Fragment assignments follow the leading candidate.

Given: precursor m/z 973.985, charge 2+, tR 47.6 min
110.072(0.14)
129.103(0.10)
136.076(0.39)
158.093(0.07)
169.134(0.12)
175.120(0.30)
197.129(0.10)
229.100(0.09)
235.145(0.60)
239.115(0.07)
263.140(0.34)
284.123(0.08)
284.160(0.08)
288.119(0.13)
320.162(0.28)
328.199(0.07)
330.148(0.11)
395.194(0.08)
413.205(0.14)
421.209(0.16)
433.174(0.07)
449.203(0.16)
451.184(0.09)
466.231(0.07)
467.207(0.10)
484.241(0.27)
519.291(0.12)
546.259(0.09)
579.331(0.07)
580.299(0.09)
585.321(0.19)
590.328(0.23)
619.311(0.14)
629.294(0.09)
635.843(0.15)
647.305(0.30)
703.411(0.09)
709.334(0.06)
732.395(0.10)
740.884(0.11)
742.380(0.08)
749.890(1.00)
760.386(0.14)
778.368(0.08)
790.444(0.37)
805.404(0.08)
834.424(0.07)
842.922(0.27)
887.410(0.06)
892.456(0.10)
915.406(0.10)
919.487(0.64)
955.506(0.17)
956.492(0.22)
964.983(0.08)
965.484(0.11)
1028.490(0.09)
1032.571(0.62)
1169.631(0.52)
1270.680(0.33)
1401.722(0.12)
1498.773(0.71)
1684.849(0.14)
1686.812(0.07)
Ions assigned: 110.072 (Imm-H), 136.076 (Imm-Y), 158.093 (y1-NH3), 175.120 (y1), 229.100 (int. PM), 235.145 (a2), 239.115 (int. TH), 263.140 (b2), 284.123 (int. GEP), 320.162 (b3), 328.199 (y3-NH3), 330.148 (int. PMT), 421.209 (a4), 449.203 (b4), 467.207 (int. PMTH), 519.291 (y5), 546.259 (b5), 585.321 (y11++), 590.328 (y6), 635.843 (y12++), 703.411 (y7), 709.334 (int. PMTHLE), 740.884 (y14-H2O++), 749.890 (y14++), 790.444 (y8), 805.404 (y15-H2O++), 842.922 (y16++), 887.410 (a8), 892.456 (y17++), 915.406 (b8), 919.487 (y9), 964.983 (precursor-H2O++), 965.484 (precursor-NH3++), 1028.490 (b9), 1032.571 (y10), 1169.631 (y11), 1270.680 (y12), 1401.722 (y13), 1498.773 (y14), 1684.849 (y16)
Matches: {"YVGEPMTHLESIASSAVR": "99%"}
Modifications: none; Calculated monoisotopic mass: 1945.9568 Da; Bonds covered: 14 of 17; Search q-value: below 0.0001; Measured neutral mass: 1945.955 Da

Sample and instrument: The peptides come from proteins digested with trypsin. Fragmentation | HCD.